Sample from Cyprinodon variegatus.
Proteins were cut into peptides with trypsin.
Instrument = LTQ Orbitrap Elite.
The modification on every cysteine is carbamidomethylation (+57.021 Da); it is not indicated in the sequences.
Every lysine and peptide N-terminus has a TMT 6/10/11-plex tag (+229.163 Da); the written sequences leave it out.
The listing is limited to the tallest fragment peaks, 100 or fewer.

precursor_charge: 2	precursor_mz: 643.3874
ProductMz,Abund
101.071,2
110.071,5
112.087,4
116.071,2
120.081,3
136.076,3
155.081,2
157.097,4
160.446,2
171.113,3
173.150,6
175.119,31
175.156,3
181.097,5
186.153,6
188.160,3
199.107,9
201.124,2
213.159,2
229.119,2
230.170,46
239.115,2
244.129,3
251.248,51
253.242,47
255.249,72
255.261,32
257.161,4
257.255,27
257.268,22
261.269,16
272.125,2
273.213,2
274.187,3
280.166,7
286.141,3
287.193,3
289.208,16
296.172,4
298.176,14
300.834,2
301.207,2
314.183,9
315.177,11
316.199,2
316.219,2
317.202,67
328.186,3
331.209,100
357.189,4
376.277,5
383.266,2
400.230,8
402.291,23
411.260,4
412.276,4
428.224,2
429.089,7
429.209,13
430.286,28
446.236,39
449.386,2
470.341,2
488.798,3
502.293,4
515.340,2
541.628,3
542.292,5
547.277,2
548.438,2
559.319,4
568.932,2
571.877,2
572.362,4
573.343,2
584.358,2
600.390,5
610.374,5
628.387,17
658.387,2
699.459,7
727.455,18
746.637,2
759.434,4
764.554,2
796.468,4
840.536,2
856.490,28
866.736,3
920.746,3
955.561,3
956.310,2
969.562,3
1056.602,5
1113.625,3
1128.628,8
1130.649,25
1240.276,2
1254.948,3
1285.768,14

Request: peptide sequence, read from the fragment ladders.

From precursor m/z 643.3874 and charge 2+, the neutral mass comes to 1284.760 Da.

The y ions, taken from the C-terminus, build up from water plus a proton (19.018):
y1 175.119: +156.101 = R
y2 274.187: +99.068 = V
y3 331.209: +57.022 = G
y4 446.236: +115.027 = perhaps D
y5 559.319: +113.083 = L/I
y6 658.387: +99.068 = V
y7 759.434: +101.047 = T
y8 856.490: +97.056 = P
From the last y ion up to MH+: 429.28 = tentatively L/I + S, or T + V, after taking off the terminal +229.16, order unknown

Starting from a proton (1.007), the b series reads from the N-terminus:
b1 317.202: +316.195 = S with the terminal +229.16
b2 430.286: +113.084 = L/I
b4 628.387: +198.101 = tentatively P + T, order unknown
b5 727.455: +99.068 = V
b6 840.536: +113.081 = L/I
b7 955.561: +115.025 = perhaps D
Going from the last b ion to the whole peptide (MH+ minus water): 312.20 = perhaps R + R

What the steps support is SLPTVL[gap 115.025]GVR; they leave the rest open. Each L may be isoleucine.

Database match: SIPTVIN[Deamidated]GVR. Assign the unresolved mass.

115.025: N[Deamidated], 115.027 by calculation
Peptide mass: 1284.760 Da (calculated).

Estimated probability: 99%
Peaks accounted for:
| m/z | ion |
|---|---|
| 175.119 | y1 |
| 274.187 | y2 |
| 331.209 | y3 |
| 446.236 | y4 |
| 559.319 | y5 |
| 280.166 | y5^2 |
| 658.387 | y6 |
| 759.434 | y7 |
| 856.490 | y8 |
| 317.202 | b1 |
| 430.286 | b2 |
| 628.387 | b4 |
| 727.455 | b5 |
| 840.536 | b6 |
| 955.561 | b7 |
| 257.161 | y2-NH3 |
| 314.183 | y3-NH3 |
| 428.224 | y4-H2O |
| 429.209 | y4-NH3 |
| 542.292 | y5-NH3 |
| 412.276 | b2-H2O |
| 610.374 | b4-H2O |
| 289.208 | a1 |
| 402.291 | a2 |
| 600.390 | a4 |
| 699.459 | a5 |
| 1285.768 | prec |
| 157.097 | int(GV) |
| 171.113 | int(PT-CO) |
| 181.097 | int(PT-H2O) |
| 199.107 | int(PT) |
| 201.124 | int(TV) |
| 213.159 | int(VI) |
| 229.119 | int(IN[Deamidated]) |
| 272.125 | int(N[Deamidated]GV) |
| 286.141 | int(IN[Deamidated]G) |
| 298.176 | int(PTV) |
| 328.186 | int(VIN[Deamidated]) |
| 411.260 | int(IPTV) |
| 112.087 | imm. R-NH3 |
| 230.170 | tag ion |